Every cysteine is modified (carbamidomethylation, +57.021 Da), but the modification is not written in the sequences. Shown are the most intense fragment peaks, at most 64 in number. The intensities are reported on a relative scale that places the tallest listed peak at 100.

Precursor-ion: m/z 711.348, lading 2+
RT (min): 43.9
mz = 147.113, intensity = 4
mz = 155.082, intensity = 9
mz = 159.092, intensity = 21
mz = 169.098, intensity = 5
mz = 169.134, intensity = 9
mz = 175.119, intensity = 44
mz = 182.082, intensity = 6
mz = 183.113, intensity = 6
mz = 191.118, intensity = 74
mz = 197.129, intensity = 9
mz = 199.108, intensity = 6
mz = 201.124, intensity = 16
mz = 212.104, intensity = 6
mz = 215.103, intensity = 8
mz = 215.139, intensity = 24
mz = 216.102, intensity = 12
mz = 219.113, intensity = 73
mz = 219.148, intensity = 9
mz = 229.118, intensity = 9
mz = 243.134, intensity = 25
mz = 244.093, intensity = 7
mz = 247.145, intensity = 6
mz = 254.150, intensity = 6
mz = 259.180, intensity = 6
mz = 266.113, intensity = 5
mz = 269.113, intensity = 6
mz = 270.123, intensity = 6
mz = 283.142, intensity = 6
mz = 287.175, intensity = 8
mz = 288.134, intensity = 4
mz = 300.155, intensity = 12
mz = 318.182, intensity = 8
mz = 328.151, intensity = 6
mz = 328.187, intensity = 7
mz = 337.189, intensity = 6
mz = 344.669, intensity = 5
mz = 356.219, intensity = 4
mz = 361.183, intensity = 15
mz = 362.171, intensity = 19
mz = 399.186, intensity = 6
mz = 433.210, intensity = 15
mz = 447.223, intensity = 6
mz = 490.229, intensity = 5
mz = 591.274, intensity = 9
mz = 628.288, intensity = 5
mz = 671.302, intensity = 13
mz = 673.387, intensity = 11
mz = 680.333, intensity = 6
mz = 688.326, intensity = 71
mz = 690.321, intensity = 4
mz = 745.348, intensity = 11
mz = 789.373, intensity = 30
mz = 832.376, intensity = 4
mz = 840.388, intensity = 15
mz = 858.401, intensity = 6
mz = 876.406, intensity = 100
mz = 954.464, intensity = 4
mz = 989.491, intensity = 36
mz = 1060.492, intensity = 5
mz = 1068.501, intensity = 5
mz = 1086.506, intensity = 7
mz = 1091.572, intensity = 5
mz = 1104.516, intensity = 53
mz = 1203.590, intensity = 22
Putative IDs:
1. AFVDLSTPTEADR: 0.99
Mods: none
Molecular formula: C61H96N16O23
Measured neutral mass: 1420.681 Da
Specificity: one end was not made by the enzyme
Order not fixed by the main ion series: A1-F2, A11-D12
Marked peaks:
mz = 147.113, intensity = 4, ion = unassigned
mz = 155.082, intensity = 9, ion = unassigned
mz = 159.092, intensity = 21, ion = unassigned
mz = 169.098, intensity = 5, ion = unassigned
mz = 169.134, intensity = 9, ion = unassigned
mz = 175.119, intensity = 44, ion = y1+
mz = 182.082, intensity = 6, ion = unassigned
mz = 183.113, intensity = 6, ion = LS-H2O internal
mz = 191.118, intensity = 74, ion = a2+
mz = 197.129, intensity = 9, ion = unassigned
mz = 199.108, intensity = 6, ion = TP internal
mz = 201.124, intensity = 16, ion = LS internal
mz = 212.104, intensity = 6, ion = unassigned
mz = 215.103, intensity = 8, ion = VD internal
mz = 215.139, intensity = 24, ion = unassigned
mz = 216.102, intensity = 12, ion = unassigned
mz = 219.113, intensity = 73, ion = b2+
mz = 219.148, intensity = 9, ion = FV-CO internal
mz = 229.118, intensity = 9, ion = DL internal
mz = 243.134, intensity = 25, ion = unassigned
mz = 244.093, intensity = 7, ion = unassigned
mz = 247.145, intensity = 6, ion = FV internal
mz = 254.150, intensity = 6, ion = unassigned
mz = 259.180, intensity = 6, ion = unassigned
mz = 266.113, intensity = 5, ion = unassigned
mz = 269.113, intensity = 6, ion = unassigned
mz = 270.123, intensity = 6, ion = unassigned
mz = 283.142, intensity = 6, ion = unassigned
mz = 287.175, intensity = 8, ion = unassigned
mz = 288.134, intensity = 4, ion = unassigned
mz = 300.155, intensity = 12, ion = TPT internal
mz = 318.182, intensity = 8, ion = b3+
mz = 328.151, intensity = 6, ion = PTE internal
mz = 328.187, intensity = 7, ion = VDL internal
mz = 337.189, intensity = 6, ion = unassigned
mz = 344.669, intensity = 5, ion = y6++
mz = 356.219, intensity = 4, ion = unassigned
mz = 361.183, intensity = 15, ion = y3+
mz = 362.171, intensity = 19, ion = FVD internal
mz = 399.186, intensity = 6, ion = PTEA internal
mz = 433.210, intensity = 15, ion = b4+
mz = 447.223, intensity = 6, ion = unassigned
mz = 490.229, intensity = 5, ion = y4+
mz = 591.274, intensity = 9, ion = y5+
mz = 628.288, intensity = 5, ion = unassigned
mz = 671.302, intensity = 13, ion = y6-NH3+
mz = 673.387, intensity = 11, ion = unassigned
mz = 680.333, intensity = 6, ion = unassigned
mz = 688.326, intensity = 71, ion = y6+
mz = 690.321, intensity = 4, ion = unassigned
mz = 745.348, intensity = 11, ion = unassigned
mz = 789.373, intensity = 30, ion = y7+
mz = 832.376, intensity = 4, ion = unassigned
mz = 840.388, intensity = 15, ion = unassigned
mz = 858.401, intensity = 6, ion = y8-H2O+
mz = 876.406, intensity = 100, ion = y8+
mz = 954.464, intensity = 4, ion = unassigned
mz = 989.491, intensity = 36, ion = y9+
mz = 1060.492, intensity = 5, ion = unassigned
mz = 1068.501, intensity = 5, ion = unassigned
mz = 1086.506, intensity = 7, ion = y10-H2O+
mz = 1091.572, intensity = 5, ion = unassigned
mz = 1104.516, intensity = 53, ion = y10+
mz = 1203.590, intensity = 22, ion = y11+

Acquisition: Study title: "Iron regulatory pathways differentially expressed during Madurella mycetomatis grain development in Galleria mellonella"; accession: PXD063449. The material is from Madurella mycetomatis. Digestion: trypsin. Spectra were recorded on Q Exactive using HCD fragmentation.